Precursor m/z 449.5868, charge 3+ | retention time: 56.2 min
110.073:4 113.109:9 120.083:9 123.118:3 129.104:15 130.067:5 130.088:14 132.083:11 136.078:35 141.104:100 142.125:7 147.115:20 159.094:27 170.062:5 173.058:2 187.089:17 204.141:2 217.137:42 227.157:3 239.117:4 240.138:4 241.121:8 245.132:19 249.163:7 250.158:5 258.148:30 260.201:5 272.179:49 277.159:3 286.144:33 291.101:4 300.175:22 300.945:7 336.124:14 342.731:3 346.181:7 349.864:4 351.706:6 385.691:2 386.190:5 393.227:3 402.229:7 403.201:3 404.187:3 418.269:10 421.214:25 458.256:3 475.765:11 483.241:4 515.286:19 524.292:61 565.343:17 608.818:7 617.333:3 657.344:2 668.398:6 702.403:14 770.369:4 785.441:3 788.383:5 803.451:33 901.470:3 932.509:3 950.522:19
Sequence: IWPFTHFGTLK [very strong, 99%]
Modified residues: none
Chemical formula: C68H95N15O14
Theoretical neutral mass: 1345.7183 Da
Error: +15.0 ppm
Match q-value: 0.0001
Neutral mass: 1345.739 Da
Identified fragments: y1+ = 147.115 | y2+ = 260.201 | y4+ = 418.269 | y5+ = 565.343 | y6+ = 702.403 | y6++ = 351.706 | y7+ = 803.451 | y7++ = 402.229 | y8+ = 950.522 | y8++ = 475.765 | y9++ = 524.292 | y9+++ = 349.864 | y10++ = 617.333 | b2+ = 300.175 | y1-H2O+ = 129.104 | y1-NH3+ = 130.088 | y7-H2O+ = 785.441 | y7-H2O++ = 393.227 | y8-H2O+ = 932.509 | y9-H2O++ = 515.286 | y10-NH3++ = 608.818 | a2+ = 272.179 | internal-PF-CO = 217.137 | internal-TH = 239.117 | internal-PF = 245.132 | internal-PFT = 346.181 | internal-FTH = 386.190 | internal-PFTH = 483.241 | immonium H = 110.073 | immonium F = 120.083 | immonium W = 159.094

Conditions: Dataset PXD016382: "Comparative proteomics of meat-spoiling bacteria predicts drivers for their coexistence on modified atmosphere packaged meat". Recorded for this sample: material: bacterial cells; medium: meat simulation medium; time: exponential growth phase. The proteins underwent trypsin digestion. Fragmentation was carried out by HCD, with Q Exactive HF-X as the instrument.